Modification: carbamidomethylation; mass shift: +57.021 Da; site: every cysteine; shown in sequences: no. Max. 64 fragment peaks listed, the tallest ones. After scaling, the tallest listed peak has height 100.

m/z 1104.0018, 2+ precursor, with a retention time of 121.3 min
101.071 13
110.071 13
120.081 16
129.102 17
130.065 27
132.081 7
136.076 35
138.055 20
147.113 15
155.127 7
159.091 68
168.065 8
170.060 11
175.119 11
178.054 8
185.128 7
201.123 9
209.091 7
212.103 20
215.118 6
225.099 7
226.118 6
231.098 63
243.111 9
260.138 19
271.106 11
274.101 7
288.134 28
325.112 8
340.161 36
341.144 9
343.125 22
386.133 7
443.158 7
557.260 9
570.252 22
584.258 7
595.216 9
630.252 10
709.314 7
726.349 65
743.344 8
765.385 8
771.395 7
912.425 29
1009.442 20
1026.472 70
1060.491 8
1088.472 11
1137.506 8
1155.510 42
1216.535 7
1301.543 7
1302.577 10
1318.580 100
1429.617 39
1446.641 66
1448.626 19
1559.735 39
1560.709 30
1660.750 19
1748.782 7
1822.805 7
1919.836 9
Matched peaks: 231.098 y2, 570.252 y5, 726.349 y6, 912.425 y7, 1026.472 y8, 1155.510 y9, 1318.580 y10, 1446.641 y11, 1559.735 y12, 1660.750 y13, 1919.836 y16, 288.134 b2, 341.144 y3-H2O, 709.314 y6-NH3, 1009.442 y8-NH3, 1137.506 y9-H2O, 1301.543 y10-NH3, 1429.617 y11-NH3, 630.252 b6-H2O, 743.344 b7-H2O, 260.138 a2, 212.103 internal PN, 226.118 internal QP, 274.101 internal TDG, 340.161 internal PNQ, 101.071 imm. Q, 136.076 imm. Y, 159.091 imm. W
Candidate peptides:
* WTDGSTLQYENWRPNQPD | firm, 99%
Formula: C97H135N27O33 | Precursor error: +7.9 ppm

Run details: Source organism: Homo sapiens. Sample conditions: material: breast tumour tissue (FFPE) spiked with super-SILAC mix. MS2 fragmentation method: HCD.